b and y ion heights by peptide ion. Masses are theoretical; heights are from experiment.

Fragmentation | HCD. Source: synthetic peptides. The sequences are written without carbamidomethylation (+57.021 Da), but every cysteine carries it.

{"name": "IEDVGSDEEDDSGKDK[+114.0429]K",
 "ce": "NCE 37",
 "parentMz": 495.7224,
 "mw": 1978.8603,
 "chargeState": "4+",
 "productMz": [147.113, 243.134, 316.690, 345.201, 358.161, 388.717, 389.251, 446.230, 457.229, 503.744, 504.278, 514.251, 568.265, 632.373, 632.786, 689.394, 690.300, 716.310, 776.426, 891.453, 1006.480, 1135.523],
 "relInt": [0.320, 0.390, 0.050, 0.090, 1.000, 0.440, 0.890, 0.280, 0.150, 0.490, 0.440, 0.180, 0.340, 0.180, 0.160, 0.380, 0.130, 0.060, 0.470, 0.210, 0.210, 0.070],
 "label": ["y1+", "b2+", "y4++", "y5++", "b3+", "y6++", "y2+", "y7++", "b4+", "y8++", "y3+", "b5+", "y9++", "y4+", "y10++", "y5+", "y11++", "b7+", "y6+", "y7+", "y8+", "y9+"]}

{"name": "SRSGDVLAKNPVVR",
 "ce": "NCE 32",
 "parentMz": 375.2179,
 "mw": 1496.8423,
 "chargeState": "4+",
 "productMz": [175.119, 235.658, 244.140, 274.187, 331.172, 356.727, 373.256, 388.194, 392.245, 448.787, 470.309, 503.221, 514.778, 563.304, 584.352, 602.289, 712.446, 715.373, 783.484, 786.410, 914.505],
 "relInt": [0.200, 0.070, 0.040, 0.390, 0.010, 0.090, 0.080, 0.060, 0.090, 0.050, 0.510, 1.000, 0.160, 0.010, 0.390, 0.230, 0.080, 0.040, 0.040, 0.090, 0.030],
 "label": ["y1+", "y4++", "b2+", "y2+", "b3+", "y6++", "y3+", "b4+", "y7++", "y8++", "y4+", "b5+", "b10++", "b11++", "y5+", "b6+", "y6+", "b7+", "y7+", "b8+", "b9+"]}

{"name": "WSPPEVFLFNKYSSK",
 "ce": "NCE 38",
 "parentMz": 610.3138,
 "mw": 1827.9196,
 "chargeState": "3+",
 "productMz": [147.113, 234.145, 274.119, 306.671, 321.177, 363.693, 371.171, 437.227, 484.240, 493.769, 567.303, 612.335, 616.837, 673.351, 681.359, 696.335, 726.378, 729.885, 778.411, 798.398, 843.404, 873.446, 986.531, 1133.599, 1232.667, 1361.710, 1458.763],
 "relInt": [0.450, 0.530, 0.380, 0.030, 0.850, 0.080, 0.030, 0.110, 0.950, 0.090, 0.110, 0.590, 0.100, 0.030, 0.120, 0.080, 0.760, 0.470, 0.690, 0.040, 0.030, 1.000, 0.480, 0.570, 0.260, 0.140, 0.260],
 "label": ["y1+", "y2+", "b2+", "y5++", "y3+", "y6++", "b3+", "y7++", "y4+", "y8++", "y9++", "y5+", "y10++", "b11++", "y11++", "b6+", "y6+", "y12++", "y13++", "b13++", "b7+", "y7+", "y8+", "y9+", "y10+", "y11+", "y12+"]}